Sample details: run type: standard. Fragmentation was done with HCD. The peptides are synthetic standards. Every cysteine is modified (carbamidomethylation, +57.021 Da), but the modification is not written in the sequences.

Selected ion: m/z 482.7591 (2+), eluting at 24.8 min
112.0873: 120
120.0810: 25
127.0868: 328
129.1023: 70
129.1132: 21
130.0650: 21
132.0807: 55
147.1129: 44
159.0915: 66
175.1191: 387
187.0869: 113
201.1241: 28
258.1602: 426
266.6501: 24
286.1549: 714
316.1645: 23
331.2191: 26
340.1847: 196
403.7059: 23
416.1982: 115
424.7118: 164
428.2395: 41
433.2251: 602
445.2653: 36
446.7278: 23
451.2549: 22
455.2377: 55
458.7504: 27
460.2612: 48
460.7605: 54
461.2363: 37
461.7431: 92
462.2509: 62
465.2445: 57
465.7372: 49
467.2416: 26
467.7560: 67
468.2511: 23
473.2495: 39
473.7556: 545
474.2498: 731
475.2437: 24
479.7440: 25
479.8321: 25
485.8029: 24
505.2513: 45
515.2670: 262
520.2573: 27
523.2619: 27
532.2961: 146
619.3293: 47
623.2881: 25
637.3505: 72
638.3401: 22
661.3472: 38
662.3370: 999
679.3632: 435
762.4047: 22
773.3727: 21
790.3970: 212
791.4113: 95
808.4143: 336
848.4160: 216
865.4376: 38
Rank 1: VWFSNRR
Certainty: confident, 99%
Also possible: none in contention
Modified residues: none; Formula: C44H65N15O10; Theoretical neutral mass: 963.5039 Da; Precursor error: -0.2 ppm; Cleavages seen: 6 of 6; Order not fixed by the main ion series: none
Ions assigned:
- y5-NH3, 662.34
- p-NH3^2, 474.25
- b2, 286.15
- b3, 433.23
- p-H2O^2, 473.76
- y5, 679.36
- a2, 258.16
- y1, 175.12
- y4-NH3, 515.27
- y6-NH3, 848.42
- b6, 790.40
- y5^2, 340.18
- y6-NH3^2, 424.71
- y4, 532.30
- imm. R-NH3, 112.09
- imm. W, 159.09
- internal FSNR, 505.25
- y3-NH3, 428.24
- y6, 865.44
- y5-H2O, 661.35
- y3, 445.27
- b4, 520.26
- y2, 331.22
- imm. F, 120.08
- y4^2, 266.65
- a6, 762.40
- imm. R, 129.11
- b6-NH3, 773.37